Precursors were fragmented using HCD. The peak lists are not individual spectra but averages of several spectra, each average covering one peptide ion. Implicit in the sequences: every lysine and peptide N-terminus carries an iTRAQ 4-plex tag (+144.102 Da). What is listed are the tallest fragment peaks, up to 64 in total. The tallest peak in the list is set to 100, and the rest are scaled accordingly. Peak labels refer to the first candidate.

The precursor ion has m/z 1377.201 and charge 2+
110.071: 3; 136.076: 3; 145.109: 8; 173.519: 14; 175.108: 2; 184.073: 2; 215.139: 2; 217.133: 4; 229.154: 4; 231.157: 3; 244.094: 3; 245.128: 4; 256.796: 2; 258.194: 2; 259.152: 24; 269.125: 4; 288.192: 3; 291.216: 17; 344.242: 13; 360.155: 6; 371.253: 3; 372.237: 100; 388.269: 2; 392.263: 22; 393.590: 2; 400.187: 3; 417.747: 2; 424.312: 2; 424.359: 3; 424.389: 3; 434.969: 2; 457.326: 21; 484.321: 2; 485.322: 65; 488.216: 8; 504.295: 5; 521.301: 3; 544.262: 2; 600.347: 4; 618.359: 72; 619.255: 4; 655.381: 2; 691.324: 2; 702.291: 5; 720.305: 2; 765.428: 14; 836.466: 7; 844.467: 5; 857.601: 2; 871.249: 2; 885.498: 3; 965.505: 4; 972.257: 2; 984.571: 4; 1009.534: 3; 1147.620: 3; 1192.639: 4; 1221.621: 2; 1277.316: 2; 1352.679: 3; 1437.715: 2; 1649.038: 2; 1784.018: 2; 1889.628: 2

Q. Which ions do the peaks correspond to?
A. 291.216 is y1 | 392.263 is y2 | 521.301 is y3 | 618.359 is y4 | 765.428 is y5 | 836.466 is y6 | 965.505 is y7 | 1192.639 is y9 | 259.152 is b1 | 372.237 is b2 | 485.322 is b3 | 844.467 is b6 | 600.347 is y4-H2O | 231.157 is a1 | 344.242 is a2 | 457.326 is a3 | 215.139 is TI internal | 217.133 is PF-CO internal | 244.094 is DQ internal | 245.128 is PF internal | 360.155 is PFD internal | 488.216 is PFDQ internal | 619.255 is PFDQM internal | 720.305 is PFDQMT internal | 145.109 is cleaved tag

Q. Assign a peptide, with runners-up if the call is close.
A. NLIPFDQMTIEDLNEAFPETK [high, 99%]

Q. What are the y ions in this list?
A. y1, y2, y3, y4, y5, y6, y7 and y9.

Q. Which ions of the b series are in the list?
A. b1, b2, b3 and b6.